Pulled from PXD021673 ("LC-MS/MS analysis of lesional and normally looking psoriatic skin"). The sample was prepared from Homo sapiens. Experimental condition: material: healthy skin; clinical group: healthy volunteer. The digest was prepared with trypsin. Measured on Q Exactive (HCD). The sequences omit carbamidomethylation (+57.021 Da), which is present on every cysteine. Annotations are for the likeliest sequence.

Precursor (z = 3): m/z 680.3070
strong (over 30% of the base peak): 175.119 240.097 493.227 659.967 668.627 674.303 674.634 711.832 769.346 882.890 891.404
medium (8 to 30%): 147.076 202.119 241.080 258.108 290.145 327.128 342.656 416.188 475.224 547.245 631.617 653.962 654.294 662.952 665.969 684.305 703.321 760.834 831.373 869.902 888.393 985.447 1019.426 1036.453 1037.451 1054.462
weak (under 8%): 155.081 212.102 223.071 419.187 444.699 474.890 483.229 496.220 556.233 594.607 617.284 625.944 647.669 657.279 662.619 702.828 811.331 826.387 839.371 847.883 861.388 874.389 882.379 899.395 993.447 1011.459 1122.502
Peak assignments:
493.227 → y8^2
769.346 → y13^2
711.832 → y12^2
674.634 → precursor-NH3^3
175.119 → y1
882.890 → y15-NH3^2
240.097 → b2-H2O
674.303 → precursor-H2O^3
891.404 → y15^2
985.447 → y8
290.145 → y2
684.305 → y5
547.245 → y4
1054.462 → b9
831.373 → y6
258.108 → b2
888.393 → y7
342.656 → y5^2
241.080 → b2-NH3
1037.451 → b9-H2O M+1
760.834 → y13-NH3^2
1036.453 → b9-H2O
416.188 → y6^2
703.321 → y12-NH3^2
327.128 → b3-H2O
847.883 → y14^2
444.699 → y7^2
839.371 → y14-NH3^2
155.081 → internal PG
899.395 → b8-H2O
594.607 → y15^3
702.828 → y12-H2O^2
1122.502 → y9
419.187 → y3
Candidate: EQSR[Deamidated]DGSRHPGFHQEDR - 90%
Formula: C82H123N31O31 | Calculated monoisotopic mass: 2037.9001 Da | Explained intensity: 67% | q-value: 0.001 | Protein match: Filaggrin (FLG, P20930) | Position in protein: 1300-1316 | Organism: Homo sapiens | Precursor neutral mass: 2037.899 Da